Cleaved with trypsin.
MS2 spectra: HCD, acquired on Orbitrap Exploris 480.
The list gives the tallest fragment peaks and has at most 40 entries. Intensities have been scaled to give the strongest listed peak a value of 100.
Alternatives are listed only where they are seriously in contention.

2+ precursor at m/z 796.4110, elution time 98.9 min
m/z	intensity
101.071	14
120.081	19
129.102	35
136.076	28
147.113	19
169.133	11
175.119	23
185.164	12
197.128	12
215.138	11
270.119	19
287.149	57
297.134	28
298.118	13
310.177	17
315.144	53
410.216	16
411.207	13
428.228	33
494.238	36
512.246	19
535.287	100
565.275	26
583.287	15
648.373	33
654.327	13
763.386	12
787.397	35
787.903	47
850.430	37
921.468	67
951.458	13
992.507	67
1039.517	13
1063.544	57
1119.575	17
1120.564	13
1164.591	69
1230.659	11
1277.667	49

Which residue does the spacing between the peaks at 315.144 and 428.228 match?
Gap: 113.084 | Match: leucine or isoleucine (L/I) | Residue mass: 113.084

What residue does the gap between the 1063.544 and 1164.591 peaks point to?
The spacing comes out at 101.047. That corresponds to threonine (T), residue mass 101.048.

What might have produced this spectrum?
QWLTAAASDLPGAYK [99%]

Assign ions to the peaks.
y1: 147.113
y2: 310.177
y5: 535.287
y6: 648.373
y8: 850.430
y9: 921.468
y10: 992.507
y11: 1063.544
y12: 1164.591
y13: 1277.667
b2: 315.144
b3: 428.228
y1-H2O: 129.102
b2-H2O: 297.134
b2-NH3: 298.118
b3-H2O: 410.216
b3-NH3: 411.207
b4-NH3: 512.246
b5-NH3: 583.287
b6-NH3: 654.327
b10-H2O: 1039.517
a1: 101.071
a2: 287.149
prec-H2O++: 787.397
prec-NH3++: 787.903
int. LT-H2O: 197.128
int. LT: 215.138
imm(Y): 136.076

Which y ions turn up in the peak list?
y1, y2, y5, y6, y8, y9, y10, y11, y12 and y13.